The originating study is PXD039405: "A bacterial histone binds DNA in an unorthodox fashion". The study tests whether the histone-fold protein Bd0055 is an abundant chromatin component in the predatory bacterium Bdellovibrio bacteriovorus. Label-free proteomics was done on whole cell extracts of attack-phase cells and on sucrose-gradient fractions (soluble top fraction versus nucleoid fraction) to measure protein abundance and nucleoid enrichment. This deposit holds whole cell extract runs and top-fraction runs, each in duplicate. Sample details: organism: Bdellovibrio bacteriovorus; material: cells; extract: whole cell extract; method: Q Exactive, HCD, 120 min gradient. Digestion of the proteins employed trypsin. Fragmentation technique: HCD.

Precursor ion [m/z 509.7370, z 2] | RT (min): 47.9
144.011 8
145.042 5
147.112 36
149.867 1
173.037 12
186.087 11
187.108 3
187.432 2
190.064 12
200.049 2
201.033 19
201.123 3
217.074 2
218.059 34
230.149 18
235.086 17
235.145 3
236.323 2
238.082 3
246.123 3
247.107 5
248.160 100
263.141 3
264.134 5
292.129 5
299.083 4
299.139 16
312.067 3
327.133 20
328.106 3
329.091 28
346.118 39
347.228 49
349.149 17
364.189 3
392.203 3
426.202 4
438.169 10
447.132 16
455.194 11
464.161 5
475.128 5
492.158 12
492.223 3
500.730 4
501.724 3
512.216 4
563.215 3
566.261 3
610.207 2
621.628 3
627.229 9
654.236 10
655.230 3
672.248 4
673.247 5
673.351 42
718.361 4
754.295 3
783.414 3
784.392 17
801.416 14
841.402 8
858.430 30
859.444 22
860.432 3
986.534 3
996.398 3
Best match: C(cam)GQYYVTK
How sure: high, 99%
Formula: C45H67N11O14S
Theoretical neutral mass: 1017.4590 Da
Precursor error: +0.5 ppm
Explained intensity: 74%
Bonds covered: 6 of 7
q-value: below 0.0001
Labelled peaks:
- y1, 147.112
- y2, 248.160
- y3, 347.228
- y5, 673.351
- y6, 801.416
- y7, 858.430
- b2, 218.059
- b3, 346.118
- b5, 672.248
- y2-H2O, 230.149
- y6-NH3, 784.392
- y6-H2O++, 392.203
- y7-NH3, 841.402
- b2-H2O, 200.049
- b3-H2O, 328.106
- b3-NH3, 329.091
- b4-NH3, 492.158
- b5-H2O, 654.236
- b6-NH3, 754.295
- a2, 190.064
- p-H2O++, 500.730
- int(GQ), 186.087
- int(VT), 201.123
- int(YV-CO), 235.145
- int(YV), 263.141
- int(QY-CO), 264.134
- int(QY), 292.129
- int(YY-CO), 299.139
- int(YY), 327.133
- int(GQY), 349.149
- int(YVT), 364.189
- int(YYV), 426.202
- int(QYY), 455.194
- int(GQYY), 512.216